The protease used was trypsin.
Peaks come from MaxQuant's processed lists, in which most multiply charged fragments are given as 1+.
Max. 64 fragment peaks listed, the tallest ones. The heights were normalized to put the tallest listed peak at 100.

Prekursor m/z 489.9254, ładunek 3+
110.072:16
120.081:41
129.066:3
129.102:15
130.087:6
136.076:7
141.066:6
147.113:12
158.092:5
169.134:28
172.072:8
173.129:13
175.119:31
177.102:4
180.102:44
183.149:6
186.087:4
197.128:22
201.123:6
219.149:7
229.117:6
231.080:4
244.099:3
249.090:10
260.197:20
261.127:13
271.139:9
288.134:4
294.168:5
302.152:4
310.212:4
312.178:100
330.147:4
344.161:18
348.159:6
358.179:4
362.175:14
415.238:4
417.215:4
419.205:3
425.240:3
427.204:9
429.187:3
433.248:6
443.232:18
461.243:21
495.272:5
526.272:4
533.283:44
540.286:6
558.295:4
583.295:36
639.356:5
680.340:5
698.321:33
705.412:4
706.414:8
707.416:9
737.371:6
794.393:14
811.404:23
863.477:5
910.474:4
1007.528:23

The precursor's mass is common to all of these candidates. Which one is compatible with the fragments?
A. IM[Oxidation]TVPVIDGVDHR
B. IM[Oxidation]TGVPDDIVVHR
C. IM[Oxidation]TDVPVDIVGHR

IM[Oxidation]TVPVIDGVDHR, choice A.

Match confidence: high, 99%
Explained peaks: 175.12 (y1), 312.18 (y2), 427.20 (y3), 526.27 (y4), 583.30 (y5), 698.32 (y6), 811.40 (y7), 910.47 (y8), 1007.53 (y9), 261.13 (b2), 362.18 (b3), 461.24 (b4), 558.30 (b5), 158.09 (y1-NH3), 294.17 (y2-H2O), 197.13 (b2-CH4SO), 344.16 (b3-H2O), 443.23 (b4-H2O), 540.29 (b5-H2O), 639.36 (b6-H2O), 433.25 (a4), 173.13 (internal-TV-CO), 201.12 (internal-TV), 229.12 (internal-ID), 231.08 (internal-M[Oxidation]T-H2O), 249.09 (internal-M[Oxidation]T), 310.21 (internal-PVI), 330.15 (internal-M[Oxidation]TV-H2O), 348.16 (internal-M[Oxidation]TV), 425.24 (internal-PVID), 110.07 (H immonium)